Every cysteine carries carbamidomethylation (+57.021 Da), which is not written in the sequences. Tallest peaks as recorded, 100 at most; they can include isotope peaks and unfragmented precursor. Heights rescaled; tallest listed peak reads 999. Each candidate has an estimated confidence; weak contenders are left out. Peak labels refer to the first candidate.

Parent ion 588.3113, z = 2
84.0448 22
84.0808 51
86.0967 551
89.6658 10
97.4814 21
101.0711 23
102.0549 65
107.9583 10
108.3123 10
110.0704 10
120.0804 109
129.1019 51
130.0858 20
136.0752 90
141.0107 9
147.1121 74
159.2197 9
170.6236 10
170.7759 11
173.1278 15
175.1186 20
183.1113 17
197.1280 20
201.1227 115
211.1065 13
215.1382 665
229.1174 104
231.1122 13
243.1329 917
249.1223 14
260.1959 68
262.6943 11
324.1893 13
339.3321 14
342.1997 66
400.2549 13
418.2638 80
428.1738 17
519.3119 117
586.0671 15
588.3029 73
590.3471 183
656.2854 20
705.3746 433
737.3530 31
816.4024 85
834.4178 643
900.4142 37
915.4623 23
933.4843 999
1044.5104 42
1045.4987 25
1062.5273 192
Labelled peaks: y1 (147.11) | y2 (260.20) | y4 (418.26) | y5 (519.31) | y6 (590.35) | y7 (705.37) | y8 (834.42) | y9 (933.48) | y10 (1062.53) | b2 (243.13) | b3 (342.20) | y1-H2O (129.10) | y1-NH3 (130.09) | y4-H2O (400.25) | y8-H2O (816.40) | y10-H2O (1044.51) | y10-NH3 (1045.50) | b3-H2O (324.19) | a2 (215.14) | internal EV-CO (201.12) | internal EV-H2O (211.11) | internal EV (229.12) | immonium E-H2O (84.04) | immonium K-NH3 (84.08) | immonium L/I (86.10) | immonium E (102.05)
First choice: LEVEDATGTLK
Confidence: high, 99%
Elemental formula: C50H86N12O20 | Monoisotopic mass: 1174.6081 Da | Share of listed intensity explained: 89% | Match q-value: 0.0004

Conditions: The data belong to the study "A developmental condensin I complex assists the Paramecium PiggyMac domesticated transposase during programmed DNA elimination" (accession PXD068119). Derived from Paramecium tetraurelia. The protease here was trypsin. The instrument was timsTOF Pro 2.